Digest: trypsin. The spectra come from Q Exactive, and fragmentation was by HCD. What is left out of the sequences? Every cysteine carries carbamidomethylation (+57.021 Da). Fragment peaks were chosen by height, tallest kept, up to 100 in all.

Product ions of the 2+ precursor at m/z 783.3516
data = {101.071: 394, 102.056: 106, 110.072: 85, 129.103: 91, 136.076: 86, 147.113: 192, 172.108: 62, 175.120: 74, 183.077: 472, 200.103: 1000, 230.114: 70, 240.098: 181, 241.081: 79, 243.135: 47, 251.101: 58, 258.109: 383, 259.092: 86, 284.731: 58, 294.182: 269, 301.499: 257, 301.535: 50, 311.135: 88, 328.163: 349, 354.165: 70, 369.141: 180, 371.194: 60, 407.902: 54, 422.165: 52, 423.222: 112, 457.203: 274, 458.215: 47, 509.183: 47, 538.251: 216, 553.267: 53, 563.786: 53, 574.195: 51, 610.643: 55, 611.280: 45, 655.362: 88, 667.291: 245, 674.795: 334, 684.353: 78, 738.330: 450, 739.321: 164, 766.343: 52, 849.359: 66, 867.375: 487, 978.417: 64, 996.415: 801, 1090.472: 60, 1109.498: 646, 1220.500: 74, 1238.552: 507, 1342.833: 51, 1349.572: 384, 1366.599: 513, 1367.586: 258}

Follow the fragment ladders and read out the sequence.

Precursor m/z 783.3516 at 2+ works out to 1564.689 Da neutral mass.

y ladder from the C-terminus, baseline water + proton = 19.018:
y1 147.113: +128.095 = K
y2 294.182: +147.069 = F
y3 423.222: +129.040 = E
y4 538.251: +115.029 = D
y5 667.291: +129.040 = E
y6 738.330: +71.039 = A
y7 867.375: +129.045 = E
y8 996.415: +129.040 = E
y9 1109.498: +113.083 = L/I
y10 1238.552: +129.054 = E
y11 1366.599: +128.047 = Q
The last y ion falls 199.10 short of MH+, which corresponds to possibly A + Q (order not shown)

b series | from N-terminus | start H+ (1.007):
b2 200.103: +199.096 = possibly A + Q (order not shown)
b3 328.163: +128.060 = Q
b4 457.203: +129.040 = E

From these steps alone: [199.096 Da]QELEEAEDEFK. I and L are not distinguished.

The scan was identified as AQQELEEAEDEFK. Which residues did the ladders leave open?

Gap 199.096 -> AQ (199.096)
Total: 1564.689 Da calculated, 1564.689 Da from the precursor.

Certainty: 99%
Fragment assignments:
mz,ion
101.071,imm(Q)
102.056,imm(E)
129.103,y1-H2O
147.113,y1
172.108,a2
183.077,b2-NH3
200.103,b2
230.114,internal QE-CO
240.098,internal QE-H2O
241.081,internal EE-H2O
243.135,internal EL
258.109,internal QE
259.092,internal EE
294.182,y2
311.135,b3-NH3
328.163,b3
371.194,internal QEL
423.222,y3
457.203,b4
538.251,y4
553.267,b5-NH3
667.291,y5
674.795,y11-H2O^2
738.330,y6
739.321,y12-NH3^2
849.359,y7-H2O
867.375,y7
996.415,y8
1109.498,y9
1238.552,y10
1349.572,y11-NH3
1366.599,y11